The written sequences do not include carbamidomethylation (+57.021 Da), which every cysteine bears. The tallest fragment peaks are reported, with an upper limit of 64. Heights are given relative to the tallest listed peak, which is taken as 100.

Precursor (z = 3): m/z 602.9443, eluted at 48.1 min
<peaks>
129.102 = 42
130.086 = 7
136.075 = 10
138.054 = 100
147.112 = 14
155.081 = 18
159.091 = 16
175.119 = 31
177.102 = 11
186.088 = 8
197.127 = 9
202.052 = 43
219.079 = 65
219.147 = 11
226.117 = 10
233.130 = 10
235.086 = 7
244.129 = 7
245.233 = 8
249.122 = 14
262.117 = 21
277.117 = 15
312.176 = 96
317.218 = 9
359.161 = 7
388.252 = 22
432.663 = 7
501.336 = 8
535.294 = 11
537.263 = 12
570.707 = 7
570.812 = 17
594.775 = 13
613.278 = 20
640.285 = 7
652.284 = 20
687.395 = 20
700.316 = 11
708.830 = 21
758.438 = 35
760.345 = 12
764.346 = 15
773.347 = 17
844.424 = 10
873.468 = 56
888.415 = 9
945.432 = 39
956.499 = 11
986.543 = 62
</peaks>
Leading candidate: GGFELDDKGQFWDHR
Confidence: 99%
Calculated monoisotopic mass: 1805.8121 Da
Precursor mass error: -0.6 ppm
Intensity explained: 34%
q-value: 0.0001
Protein match: DUF6987 domain-containing protein (ASPBRDRAFT_130294, A0A1L9UDQ2)
Location: 354-368
Taxon: Aspergillus brasiliensis
Precursor neutral mass: 1805.811 Da
Order not fixed by the main ion series: G1-F3, W12-D13
Peak annotations: 159.09 [immonium W] | 175.12 [y1] | 262.12 [b3] | 312.18 [y2] | 537.26 [y8^2] | 594.78 [y9^2] | 613.28 [y4] | 652.28 [y10^2] | 700.32 [y11-NH3^2] | 708.83 [y11^2] | 760.35 [y5] | 764.35 [y12-H2O^2] | 773.35 [y12^2] | 888.42 [y6] | 945.43 [y7]
Probably mixed in: AM(ox)LDAGEIAGLK, charge 2, m/z 602.82; its peaks: 147.11 [y1] | 219.08 [b2] | 317.22 [y3] | 388.25 [y4] | 501.34 [y5] | 687.40 [y7] | 758.44 [y8] | 986.54 [y10]

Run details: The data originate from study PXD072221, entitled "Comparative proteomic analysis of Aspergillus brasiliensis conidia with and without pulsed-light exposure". The specimen is from Aspergillus brasiliensis CBS 101740. Sample details: strain: CBS 101740; material: conidia; treatment: pulsed light; dose: 1.24 J/cm2. enzyme=trypsin. Measured on Q Exactive HF.